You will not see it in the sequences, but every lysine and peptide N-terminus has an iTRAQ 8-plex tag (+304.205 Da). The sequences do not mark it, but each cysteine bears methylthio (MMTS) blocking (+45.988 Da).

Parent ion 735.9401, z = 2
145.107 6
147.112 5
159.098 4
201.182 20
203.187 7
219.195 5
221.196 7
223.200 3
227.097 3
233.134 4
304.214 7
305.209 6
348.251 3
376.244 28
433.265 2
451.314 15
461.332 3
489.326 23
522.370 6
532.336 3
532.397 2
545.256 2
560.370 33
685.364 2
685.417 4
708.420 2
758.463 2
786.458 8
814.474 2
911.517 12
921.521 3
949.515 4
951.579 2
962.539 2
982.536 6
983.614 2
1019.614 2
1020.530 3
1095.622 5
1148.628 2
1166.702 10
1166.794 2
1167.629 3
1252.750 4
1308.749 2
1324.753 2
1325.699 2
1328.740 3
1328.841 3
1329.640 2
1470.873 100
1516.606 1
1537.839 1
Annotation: 451.31 (y1); 685.42 (y3); 814.47 (y4); 911.52 (y5); 982.54 (y6); 1095.62 (y7); 376.24 (b1); 489.33 (b2); 560.37 (b3); 786.46 (b5); 949.52 (b6); 348.25 (a1); 461.33 (a2); 758.46 (a5); 921.52 (a6); 305.21 (tag ion)
Possible identities:
#1 ALAPEYAK 99%
PTMs: only the fixed ones; Chemical formula: C54[13C]14H111N15[15N]2O18; Monoisotopic mass: 1469.8703 Da; Mass error: -3.2 ppm; Matched intensity: 40%; Bond coverage: 7 of 7; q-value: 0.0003; Observed mass: 1469.866 Da; Residues whose order the peaks leave open: none

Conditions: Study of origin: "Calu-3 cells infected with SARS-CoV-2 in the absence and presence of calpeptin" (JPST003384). The sample is from Homo sapiens. Sample details: strain: Calu-3; material: cells. The digest was prepared with trypsin. Instrument used: TripleTOF 5600.